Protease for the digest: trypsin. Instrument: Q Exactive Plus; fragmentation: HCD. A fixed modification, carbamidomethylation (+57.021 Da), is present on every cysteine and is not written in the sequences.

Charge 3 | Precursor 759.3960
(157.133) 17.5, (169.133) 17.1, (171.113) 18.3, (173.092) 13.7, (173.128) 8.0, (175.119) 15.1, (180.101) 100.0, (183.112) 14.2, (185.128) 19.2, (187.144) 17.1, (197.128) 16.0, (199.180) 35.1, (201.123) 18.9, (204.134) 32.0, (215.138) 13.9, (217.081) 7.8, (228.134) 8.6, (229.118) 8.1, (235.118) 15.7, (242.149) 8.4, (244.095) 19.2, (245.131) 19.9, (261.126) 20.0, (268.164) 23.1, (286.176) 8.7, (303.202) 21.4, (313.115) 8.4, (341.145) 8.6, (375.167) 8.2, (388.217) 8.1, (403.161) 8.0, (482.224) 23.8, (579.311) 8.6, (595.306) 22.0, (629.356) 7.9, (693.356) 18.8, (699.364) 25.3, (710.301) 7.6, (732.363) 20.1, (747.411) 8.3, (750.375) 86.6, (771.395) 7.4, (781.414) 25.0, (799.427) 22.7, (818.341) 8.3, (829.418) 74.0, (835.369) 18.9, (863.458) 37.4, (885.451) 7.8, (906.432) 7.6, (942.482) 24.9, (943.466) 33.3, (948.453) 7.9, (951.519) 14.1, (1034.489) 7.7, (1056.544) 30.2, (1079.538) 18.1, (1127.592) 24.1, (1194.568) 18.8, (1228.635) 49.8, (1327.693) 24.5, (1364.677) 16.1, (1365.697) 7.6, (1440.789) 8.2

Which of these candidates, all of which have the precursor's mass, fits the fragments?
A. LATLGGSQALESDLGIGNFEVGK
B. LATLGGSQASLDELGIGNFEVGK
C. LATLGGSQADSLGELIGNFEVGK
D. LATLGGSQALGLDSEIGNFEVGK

D fits best.

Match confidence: 99%
Annotated peaks:
750.375 → y7
863.458 → y8
204.134 → y2
781.414 → b9-H2O
268.164 → b3-H2O
799.427 → b9
303.202 → y3
732.363 → y7-H2O
185.128 → b2
693.356 → y6
1194.568 → y11
1079.538 → y10
157.133 → a2
1364.677 → y13
951.519 → b11-H2O
286.176 → b3
228.134 → int LGG
579.311 → y5
242.149 → int ALG